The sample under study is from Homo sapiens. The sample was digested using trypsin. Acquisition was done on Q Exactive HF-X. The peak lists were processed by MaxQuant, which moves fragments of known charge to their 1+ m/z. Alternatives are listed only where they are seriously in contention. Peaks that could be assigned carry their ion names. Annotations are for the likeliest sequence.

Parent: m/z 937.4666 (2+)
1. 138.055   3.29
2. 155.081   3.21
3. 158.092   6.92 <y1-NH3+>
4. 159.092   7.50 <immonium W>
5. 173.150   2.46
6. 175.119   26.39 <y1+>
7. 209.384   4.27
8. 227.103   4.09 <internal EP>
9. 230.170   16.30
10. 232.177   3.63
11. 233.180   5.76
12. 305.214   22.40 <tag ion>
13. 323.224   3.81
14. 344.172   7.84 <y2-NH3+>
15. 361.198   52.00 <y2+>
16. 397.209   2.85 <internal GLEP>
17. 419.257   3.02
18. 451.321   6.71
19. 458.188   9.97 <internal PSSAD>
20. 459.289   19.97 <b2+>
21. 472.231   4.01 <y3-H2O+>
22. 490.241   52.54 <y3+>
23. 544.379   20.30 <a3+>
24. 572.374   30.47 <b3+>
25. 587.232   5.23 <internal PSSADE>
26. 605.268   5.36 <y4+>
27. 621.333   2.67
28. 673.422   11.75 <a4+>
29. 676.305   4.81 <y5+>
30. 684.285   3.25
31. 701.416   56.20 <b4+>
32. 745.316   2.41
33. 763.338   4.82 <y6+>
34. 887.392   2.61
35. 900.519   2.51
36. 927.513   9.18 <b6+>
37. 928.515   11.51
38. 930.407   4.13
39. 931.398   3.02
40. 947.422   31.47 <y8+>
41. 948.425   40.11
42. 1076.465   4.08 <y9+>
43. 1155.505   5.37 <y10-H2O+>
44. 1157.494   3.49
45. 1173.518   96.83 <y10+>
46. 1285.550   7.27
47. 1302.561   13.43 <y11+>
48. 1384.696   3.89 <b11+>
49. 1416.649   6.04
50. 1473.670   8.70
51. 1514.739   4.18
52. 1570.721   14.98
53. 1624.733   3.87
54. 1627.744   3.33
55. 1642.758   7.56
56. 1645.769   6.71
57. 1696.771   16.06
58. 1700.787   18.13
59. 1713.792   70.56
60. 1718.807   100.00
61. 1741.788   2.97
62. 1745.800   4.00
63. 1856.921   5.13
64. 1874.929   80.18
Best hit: (+304.21)-PGLEPEPSSADEWR [99%]
Formula: C76[13C]7H125N19[15N]2O28
Calculated mass: 1872.9178 Da
Error: +0.4 ppm
Explained intensity: 52%
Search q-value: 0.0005
From protein: Sorbin and SH3 domain-containing protein 1 (SORBS1, Q9BX66)
Protein positions: 100-113
Species: Homo sapiens